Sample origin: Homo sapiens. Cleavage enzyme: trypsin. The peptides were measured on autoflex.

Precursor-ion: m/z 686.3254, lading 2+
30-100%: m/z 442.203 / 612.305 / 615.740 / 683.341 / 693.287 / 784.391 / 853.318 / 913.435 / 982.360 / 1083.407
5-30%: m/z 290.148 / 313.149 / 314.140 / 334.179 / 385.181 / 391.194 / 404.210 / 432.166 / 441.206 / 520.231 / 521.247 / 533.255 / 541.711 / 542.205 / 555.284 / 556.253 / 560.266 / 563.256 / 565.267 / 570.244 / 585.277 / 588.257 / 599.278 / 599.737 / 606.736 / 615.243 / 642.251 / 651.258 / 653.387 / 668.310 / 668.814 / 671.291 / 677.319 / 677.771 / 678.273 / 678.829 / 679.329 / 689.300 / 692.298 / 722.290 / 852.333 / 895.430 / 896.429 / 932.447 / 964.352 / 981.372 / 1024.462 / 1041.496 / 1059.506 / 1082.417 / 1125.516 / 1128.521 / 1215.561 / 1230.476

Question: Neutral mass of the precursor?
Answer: Result 1370.636 Da; calc: (m/z − 1.00728) × 2.

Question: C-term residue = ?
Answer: H, that is, histidine.

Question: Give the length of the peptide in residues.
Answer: Residue count: 15.

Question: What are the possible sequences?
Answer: {"GVSSQETAGIGASAH": "very strong"}

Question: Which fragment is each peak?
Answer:
  313.15 b4-H2O
  314.14 y3
  385.18 y4
  441.21 b5-H2O
  442.20 y5
  521.25 y11^2
  555.28 y6
  556.25 y12-NH3^2
  560.27 a6
  570.24 b6-H2O
  588.26 b6
  599.28 y13-H2O^2
  612.31 y7
  671.29 b7-H2O
  677.32 prec-H2O^2
  683.34 y8
  689.30 b7
  784.39 y9
  895.43 y10-H2O
  913.44 y10
  1024.46 y11-NH3
  1041.50 y11
  1128.52 y12
  1215.56 y13

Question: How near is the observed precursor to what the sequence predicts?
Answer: The mass error is -4.6 ppm, as the calculated m/z is 686.3286.

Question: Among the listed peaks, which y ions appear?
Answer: y3, y4, y5, y6, y7, y8, y9, y10, y11, y12 and y13.

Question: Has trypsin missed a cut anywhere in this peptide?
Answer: Count: 0.

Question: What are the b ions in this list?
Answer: b6 and b7.